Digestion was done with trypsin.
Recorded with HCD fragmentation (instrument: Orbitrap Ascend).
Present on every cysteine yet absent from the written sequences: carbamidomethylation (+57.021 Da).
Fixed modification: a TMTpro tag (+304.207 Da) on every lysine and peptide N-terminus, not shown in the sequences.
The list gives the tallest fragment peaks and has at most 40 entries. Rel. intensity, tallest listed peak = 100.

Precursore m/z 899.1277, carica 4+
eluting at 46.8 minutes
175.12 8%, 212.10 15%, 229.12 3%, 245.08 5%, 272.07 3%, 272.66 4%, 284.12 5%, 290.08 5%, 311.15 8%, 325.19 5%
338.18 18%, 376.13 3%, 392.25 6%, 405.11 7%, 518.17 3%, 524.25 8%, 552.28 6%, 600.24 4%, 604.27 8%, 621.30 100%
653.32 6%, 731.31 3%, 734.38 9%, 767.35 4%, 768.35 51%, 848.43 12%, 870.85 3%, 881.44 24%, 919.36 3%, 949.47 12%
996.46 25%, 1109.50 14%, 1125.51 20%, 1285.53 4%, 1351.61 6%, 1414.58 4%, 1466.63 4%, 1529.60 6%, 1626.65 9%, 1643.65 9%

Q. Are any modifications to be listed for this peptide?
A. None.

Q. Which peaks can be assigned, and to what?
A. y1 = 175.12, y2 = 338.18, y4 = 524.25, y5 = 621.30, y5^2+ = 311.15, y6 = 734.38, y7 = 848.43, y8 = 949.47, y9 = 1109.50, y12 = 1351.61, y13 = 1466.63, y14 = 1626.65, b1 = 392.25, b2 = 552.28, b3 = 653.32, b4 = 768.35, b5 = 881.44, b6 = 996.46, b7 = 1125.51, b8 = 1285.53, b9 = 1414.58, b10 = 1529.60, b11 = 1643.65, y5-NH3 = 604.27, internal-NP = 212.10, internal-DI = 229.12, internal-DE = 245.08, internal-EC-H2O = 272.07, internal-PGE = 284.12, internal-EC = 290.08, internal-PNI = 325.19, internal-CTN = 376.13, internal-DEC = 405.11, internal-PNICD = 600.24

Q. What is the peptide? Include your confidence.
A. SCTDIDECEDNPNICDGGQCTNIPGEYR, probability 99%